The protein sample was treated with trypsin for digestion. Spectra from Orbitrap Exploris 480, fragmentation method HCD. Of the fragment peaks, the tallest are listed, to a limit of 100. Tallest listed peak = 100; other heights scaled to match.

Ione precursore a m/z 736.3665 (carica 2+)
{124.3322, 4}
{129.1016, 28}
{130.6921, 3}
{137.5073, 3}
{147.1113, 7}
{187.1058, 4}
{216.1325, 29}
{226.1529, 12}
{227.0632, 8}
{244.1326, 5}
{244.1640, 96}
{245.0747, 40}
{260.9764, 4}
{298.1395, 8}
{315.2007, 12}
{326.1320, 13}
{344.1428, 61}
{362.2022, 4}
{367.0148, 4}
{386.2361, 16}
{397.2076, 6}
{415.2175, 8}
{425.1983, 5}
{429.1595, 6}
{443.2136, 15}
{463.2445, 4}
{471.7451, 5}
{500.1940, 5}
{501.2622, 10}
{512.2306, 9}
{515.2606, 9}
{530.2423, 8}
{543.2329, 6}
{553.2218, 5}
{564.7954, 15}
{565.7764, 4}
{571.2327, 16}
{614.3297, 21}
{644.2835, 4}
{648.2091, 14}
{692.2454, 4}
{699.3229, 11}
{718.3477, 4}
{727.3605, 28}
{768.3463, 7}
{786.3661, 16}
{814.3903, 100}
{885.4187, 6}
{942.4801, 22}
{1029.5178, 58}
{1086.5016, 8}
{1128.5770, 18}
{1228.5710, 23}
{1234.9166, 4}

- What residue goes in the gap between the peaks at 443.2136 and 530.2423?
  The peaks are 87.0287 apart, matching serine (S) with residue mass 87.0320.

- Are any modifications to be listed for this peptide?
  The answer is no.

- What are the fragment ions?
  y1 (147.1113); y2 (244.1640); y3 (315.2007); y4 (386.2361); y5 (501.2622); y8 (814.3903); y9 (942.4801); y9 2+ (471.7451); y10 (1029.5178); y10 2+ (515.2606); y11 (1128.5770); y11 2+ (564.7954); y12 2+ (614.3297); b2 (245.0747); b3 (344.1428); b4 (443.2136); b5 (530.2423); b10 (1086.5016); b12 (1228.5710); y1-H2O (129.1016); y2-H2O (226.1529); y7-H2O (699.3229); b2-H2O (227.0632); b3-H2O (326.1320); b4-H2O (425.1983); b5-H2O (512.2306); a4 (415.2175); parent-H2O 2+ (727.3605); int VS (187.1058); int SK (216.1325); int PTDD (429.1595); int PTDDA (500.1940); int PTDDAA (571.2327)

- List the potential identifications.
  EDVVSKPTDDAAPK
Assignment confidence: very high